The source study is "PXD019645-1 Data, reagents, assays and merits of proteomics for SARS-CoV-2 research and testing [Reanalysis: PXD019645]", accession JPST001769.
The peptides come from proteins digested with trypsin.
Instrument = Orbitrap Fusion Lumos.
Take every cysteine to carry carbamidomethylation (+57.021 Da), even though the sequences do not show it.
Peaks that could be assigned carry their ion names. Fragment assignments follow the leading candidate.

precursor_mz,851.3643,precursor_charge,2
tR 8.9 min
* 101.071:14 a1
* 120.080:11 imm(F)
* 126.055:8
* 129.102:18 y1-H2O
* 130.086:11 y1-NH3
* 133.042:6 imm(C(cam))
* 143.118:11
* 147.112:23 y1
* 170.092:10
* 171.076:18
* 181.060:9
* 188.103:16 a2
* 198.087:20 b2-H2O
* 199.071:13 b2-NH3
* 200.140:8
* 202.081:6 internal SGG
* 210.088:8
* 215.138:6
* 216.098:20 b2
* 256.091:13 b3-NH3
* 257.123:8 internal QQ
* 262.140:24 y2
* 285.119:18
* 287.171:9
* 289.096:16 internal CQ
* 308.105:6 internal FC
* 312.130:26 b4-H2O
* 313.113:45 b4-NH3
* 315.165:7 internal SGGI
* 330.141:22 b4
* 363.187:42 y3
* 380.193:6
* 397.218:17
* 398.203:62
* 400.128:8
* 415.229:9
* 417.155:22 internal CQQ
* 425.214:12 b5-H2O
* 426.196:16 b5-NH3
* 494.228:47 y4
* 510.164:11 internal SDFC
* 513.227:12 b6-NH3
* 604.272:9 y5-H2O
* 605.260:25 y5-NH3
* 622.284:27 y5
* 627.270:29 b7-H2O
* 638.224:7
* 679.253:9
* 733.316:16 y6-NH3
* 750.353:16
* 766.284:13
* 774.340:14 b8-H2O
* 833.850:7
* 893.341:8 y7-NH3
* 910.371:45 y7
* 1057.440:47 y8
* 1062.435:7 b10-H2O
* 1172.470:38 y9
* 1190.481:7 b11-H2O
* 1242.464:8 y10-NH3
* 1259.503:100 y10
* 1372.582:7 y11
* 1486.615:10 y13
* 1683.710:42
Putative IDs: {"QSGGISDFCQQMTDK": "high"}
Mods: only the fixed ones
Molecular formula: C68H108N20O27S2
Mass error: +0.4 ppm